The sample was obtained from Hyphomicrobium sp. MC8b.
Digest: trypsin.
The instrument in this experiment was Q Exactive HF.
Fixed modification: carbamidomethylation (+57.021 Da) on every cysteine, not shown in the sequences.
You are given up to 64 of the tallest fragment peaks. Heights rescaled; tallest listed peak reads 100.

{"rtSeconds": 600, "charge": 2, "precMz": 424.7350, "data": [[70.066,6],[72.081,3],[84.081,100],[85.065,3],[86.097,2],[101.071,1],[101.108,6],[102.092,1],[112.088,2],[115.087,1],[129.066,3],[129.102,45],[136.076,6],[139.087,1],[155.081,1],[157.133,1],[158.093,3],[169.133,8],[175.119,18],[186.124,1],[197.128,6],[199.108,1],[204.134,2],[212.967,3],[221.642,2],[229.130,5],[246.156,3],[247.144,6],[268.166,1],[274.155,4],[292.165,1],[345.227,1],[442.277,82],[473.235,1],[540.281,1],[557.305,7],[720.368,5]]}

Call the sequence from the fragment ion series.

For precursor m/z 424.7350 and charge 2+: neutral mass 847.455 Da.

Starting from water plus a proton (19.018), the y series reads from the C-terminus:
y1 175.119: +156.101 = R
y2 246.156: +71.037 = A
y3 345.227: +99.071 = V
y4 442.277: +97.050 = P
y5 557.305: +115.028 = D
y6 720.368: +163.063 = Y
From the last y ion to the whole peptide (MH+): 128.09 = K

Matched peptide: KYDPVAR. Calculated mass: 847.455 Da.

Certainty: 0.99
Assigned peaks: imm P 70.07, imm V 72.08, imm K-NH3 84.08, a1 101.11, imm R-NH3 112.09, imm Y 136.08, y1-NH3 158.09, internal-PV-CO 169.13, y1 175.12, internal-PV 197.13, y4^2 221.64, y2-NH3 229.13, y2 246.16, internal-PVA 268.17, b2-H2O 274.16, b2 292.17, y3 345.23, y4 442.28, y5-NH3 540.28, y5 557.31, y6 720.37